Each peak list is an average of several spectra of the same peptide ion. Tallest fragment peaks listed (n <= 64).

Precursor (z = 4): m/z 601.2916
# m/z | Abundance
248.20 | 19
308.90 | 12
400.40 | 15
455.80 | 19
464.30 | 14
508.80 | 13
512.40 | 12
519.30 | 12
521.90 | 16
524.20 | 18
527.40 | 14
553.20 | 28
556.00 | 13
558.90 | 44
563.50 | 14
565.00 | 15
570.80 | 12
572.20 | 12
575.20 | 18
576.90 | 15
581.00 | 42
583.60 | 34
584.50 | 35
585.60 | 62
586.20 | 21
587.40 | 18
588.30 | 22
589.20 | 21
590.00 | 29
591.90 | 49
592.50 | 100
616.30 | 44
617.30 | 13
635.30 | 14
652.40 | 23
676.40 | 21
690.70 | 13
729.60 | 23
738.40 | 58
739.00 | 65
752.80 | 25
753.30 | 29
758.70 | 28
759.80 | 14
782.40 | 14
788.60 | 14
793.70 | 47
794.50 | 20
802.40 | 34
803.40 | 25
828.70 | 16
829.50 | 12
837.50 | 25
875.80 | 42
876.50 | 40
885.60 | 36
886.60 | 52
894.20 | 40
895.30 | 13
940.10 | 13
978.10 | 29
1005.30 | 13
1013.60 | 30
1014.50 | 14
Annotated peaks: 248.20 [y2 +TK], 519.30 [y5 +AAE], 616.30 [y6 +P], 876.50 [y8 +M[+15.9949]I], 512.40 [y9(2+) +F], 581.00 [y10(2+) +H], 738.40 [y13(2+) +DSL], 802.40 [y14(2+) +Q], 875.80 [y15(2+) +F], 584.50 [y15(3+)], 940.10 [y17(2+) +GA], 524.20 [b4], 400.40 [b7(2+) +GAF], 464.30 [b8(2+) +Q], 521.90 [b9(2+) +D], 837.50 [b14(2+)], 558.90 [b14(3+)], 894.20 [b15(2+) +I], 978.10 [b17(2+) +PA], 1013.60 [b18(2+) +A], 635.30 [b6-NH3], 782.40 [b7-NH3], 652.40 [b6 or b17(3+)], 617.30 [y6+i]
Likeliest peptide: KEEHGAFQDSLHFM[+15.9949]IPAAETK [secure]
Molecular formula: C106H160N28O34S
Calculated monoisotopic mass: 2401.1372 Da
Matched intensity: 39%
Bond coverage: 14 of 20
From protein: Small ribosomal subunit protein bS21m (mrp21, Q8WZK1)
Position in protein: 25-45
Organism: Schizosaccharomyces pombe
Residues whose order the peaks leave open: K1-H4, G5-A6, S10-L11, T20-K21

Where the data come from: The origin of the sample is Schizosaccharomyces pombe. How were the ions fragmented? By CID. Expect fragment mass errors of up to 0.5 m/z.